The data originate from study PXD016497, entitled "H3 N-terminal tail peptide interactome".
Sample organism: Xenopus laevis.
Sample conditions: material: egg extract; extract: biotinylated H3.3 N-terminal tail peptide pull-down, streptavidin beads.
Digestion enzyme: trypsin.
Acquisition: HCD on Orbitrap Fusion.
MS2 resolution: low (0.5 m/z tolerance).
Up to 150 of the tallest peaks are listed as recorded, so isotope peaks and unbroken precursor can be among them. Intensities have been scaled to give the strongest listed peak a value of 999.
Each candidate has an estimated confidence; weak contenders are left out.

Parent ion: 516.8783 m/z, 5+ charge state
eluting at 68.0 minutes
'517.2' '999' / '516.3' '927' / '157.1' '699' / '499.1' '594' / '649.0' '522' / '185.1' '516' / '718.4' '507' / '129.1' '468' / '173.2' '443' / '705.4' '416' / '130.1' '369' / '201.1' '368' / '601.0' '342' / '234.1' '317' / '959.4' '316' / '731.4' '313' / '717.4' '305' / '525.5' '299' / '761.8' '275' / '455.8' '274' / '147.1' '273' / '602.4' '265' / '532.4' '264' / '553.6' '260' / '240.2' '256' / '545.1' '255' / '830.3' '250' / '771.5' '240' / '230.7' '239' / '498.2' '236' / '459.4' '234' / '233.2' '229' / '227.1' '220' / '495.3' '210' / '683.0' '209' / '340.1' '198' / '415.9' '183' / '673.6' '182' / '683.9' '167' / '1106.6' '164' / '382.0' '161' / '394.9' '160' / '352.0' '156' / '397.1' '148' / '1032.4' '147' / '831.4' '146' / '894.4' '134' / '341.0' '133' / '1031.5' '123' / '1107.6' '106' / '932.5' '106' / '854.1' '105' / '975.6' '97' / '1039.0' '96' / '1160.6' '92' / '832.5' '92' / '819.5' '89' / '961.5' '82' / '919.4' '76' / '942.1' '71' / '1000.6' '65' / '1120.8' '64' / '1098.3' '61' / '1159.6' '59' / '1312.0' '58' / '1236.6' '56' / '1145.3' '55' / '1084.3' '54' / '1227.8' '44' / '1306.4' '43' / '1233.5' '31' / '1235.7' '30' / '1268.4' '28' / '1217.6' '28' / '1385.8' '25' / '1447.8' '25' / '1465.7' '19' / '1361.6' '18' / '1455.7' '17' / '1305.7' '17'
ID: MKEVEGSLLALIHQHLQQAGYSK - 99%
Calculated mass: 2579.3530 Da
Matched intensity: 18%
Order taken from the database: M1-L8, A10-L11, A19-G20
Explained peaks: 147.1 y_1, 234.1 y_2, 397.1 y_3, 525.5 y_5, 532.4 y_14(3+), 601.0 b_16(3+), 649.0 y_11(2+), 705.4 y_12(2+), 854.1 y_15(2+), 894.4 y_8, 1031.5 y_9, 1159.6 y_10, 1217.6 b_22(2+)